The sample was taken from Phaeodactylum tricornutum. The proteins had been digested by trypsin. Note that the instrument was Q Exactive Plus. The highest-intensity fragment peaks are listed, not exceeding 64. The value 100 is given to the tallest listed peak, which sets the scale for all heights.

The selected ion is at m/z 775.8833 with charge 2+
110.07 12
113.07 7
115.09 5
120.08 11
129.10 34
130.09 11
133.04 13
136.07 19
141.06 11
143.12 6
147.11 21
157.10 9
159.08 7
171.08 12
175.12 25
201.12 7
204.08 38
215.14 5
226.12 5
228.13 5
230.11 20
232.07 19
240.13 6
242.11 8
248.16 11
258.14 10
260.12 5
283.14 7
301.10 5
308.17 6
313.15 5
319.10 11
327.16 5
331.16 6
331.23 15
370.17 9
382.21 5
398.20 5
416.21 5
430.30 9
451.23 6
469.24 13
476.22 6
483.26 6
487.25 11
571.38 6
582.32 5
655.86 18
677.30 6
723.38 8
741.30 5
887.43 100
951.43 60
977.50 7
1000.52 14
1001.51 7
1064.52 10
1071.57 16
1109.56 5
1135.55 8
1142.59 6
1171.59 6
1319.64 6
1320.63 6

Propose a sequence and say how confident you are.
GVTSAALPLSM(ox)TAC(cam)R
Est. probability: 90%

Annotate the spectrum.
129.10 -> a2, 133.04 -> immonium C(cam), 157.10 -> b2, 175.12 -> y1, 230.11 -> int. SAA, 240.13 -> b3-H2O, 242.11 -> int. TSA-H2O, 258.14 -> b3, 260.12 -> int. TSA, 327.16 -> b4-H2O, 331.16 -> int. TSAA, 398.20 -> b5-H2O, 416.21 -> b5, 469.24 -> b6-H2O, 476.22 -> y8²⁺, 487.25 -> b6, 582.32 -> b7-H2O, 677.30 -> y6-CH4SO, 741.30 -> y6, 887.43 -> y8-CH4SO, 951.43 -> y8, 1000.52 -> y9-CH4SO, 1064.52 -> y9, 1135.55 -> y10, 1142.59 -> y11-CH4SO

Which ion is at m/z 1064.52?
m/z 1064.52 is due to y9, that is, the last 9 residues (LPLSMTACR), charge 1+.

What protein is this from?
Uncharacterized protein (PTTT1_LOCUS2848, A0A8J9SDP8), residues 264 to 278.

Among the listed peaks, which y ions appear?
y1, y6, y8, y9 and y10.

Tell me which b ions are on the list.
b2, b3, b5 and b6.